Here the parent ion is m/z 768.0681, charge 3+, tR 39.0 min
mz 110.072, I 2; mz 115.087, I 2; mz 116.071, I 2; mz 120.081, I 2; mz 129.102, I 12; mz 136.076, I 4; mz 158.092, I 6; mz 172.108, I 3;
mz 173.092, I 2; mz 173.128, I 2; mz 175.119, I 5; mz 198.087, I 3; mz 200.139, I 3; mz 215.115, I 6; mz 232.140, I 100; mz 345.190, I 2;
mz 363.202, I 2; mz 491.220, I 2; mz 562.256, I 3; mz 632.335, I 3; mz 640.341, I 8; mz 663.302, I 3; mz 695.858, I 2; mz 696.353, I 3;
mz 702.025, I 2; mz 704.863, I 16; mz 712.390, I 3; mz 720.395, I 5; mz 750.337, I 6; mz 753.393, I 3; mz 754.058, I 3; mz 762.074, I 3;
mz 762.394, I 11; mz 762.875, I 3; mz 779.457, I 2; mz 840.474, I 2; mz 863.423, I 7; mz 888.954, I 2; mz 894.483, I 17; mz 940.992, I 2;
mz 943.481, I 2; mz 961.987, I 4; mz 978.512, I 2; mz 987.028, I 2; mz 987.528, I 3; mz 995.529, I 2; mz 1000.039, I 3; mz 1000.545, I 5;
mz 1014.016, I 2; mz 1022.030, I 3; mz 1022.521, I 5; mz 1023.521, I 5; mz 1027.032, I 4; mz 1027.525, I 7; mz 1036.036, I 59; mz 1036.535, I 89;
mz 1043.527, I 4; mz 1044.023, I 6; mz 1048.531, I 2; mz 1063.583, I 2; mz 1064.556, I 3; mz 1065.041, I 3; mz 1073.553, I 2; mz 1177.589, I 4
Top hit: AKYFIRDEFLRISTASGDGR
Assignment confidence: confident
Elemental formula: C102H160N30O31
Monoisotopic mass: 2301.1866 Da
Error: -1.8 ppm
Share of listed intensity explained: 81%
Bonds covered: 13 of 19
Source protein: Guanine nucleotide-binding protein G(s) subunit alpha isoforms short (GNAS, P63092)
Position in protein: 337-356
Observed mass: 2301.182 Da
Order taken from the database: A1-K2, F4-R6, F9-R11, S16-G17
Ions assigned: 120.081 [imm(F)]; 136.076 [imm(Y)]; 158.092 [y1-NH3]; 173.092 [internal-TA]; 175.119 [y1]; 200.139 [b2]; 215.115 [y2-NH3]; 232.140 [y2]; 345.190 [b3-H2O]; 363.202 [b3]; 491.220 [y5]; 562.256 [y6]; 640.341 [y12(2+)]; 663.302 [y7]; 695.858 [y13-H2O(2+)]; 696.353 [y13-NH3(2+)]; 704.863 [y13(2+)]; 720.395 [b11(2+)]; 750.337 [y8]; 762.394 [precursor-NH3(3+)]; 779.457 [b6]; 863.423 [y9]; 894.483 [b7]; 961.987 [y17-NH3(2+)]; 978.512 [b17(2+)]; 995.529 [a8]; 1023.521 [b8]; 1027.032 [b18-H2O(2+)]; 1027.525 [b18-NH3(2+)]; 1036.036 [b18(2+)]; 1036.535 [b18(2+)+i]; 1043.527 [y18-NH3(2+)]; 1044.023 [y18-NH3(2+)+i]

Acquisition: The sample originates from Homo sapiens. Cleavage enzyme: trypsin. Fragmentation mode: HCD.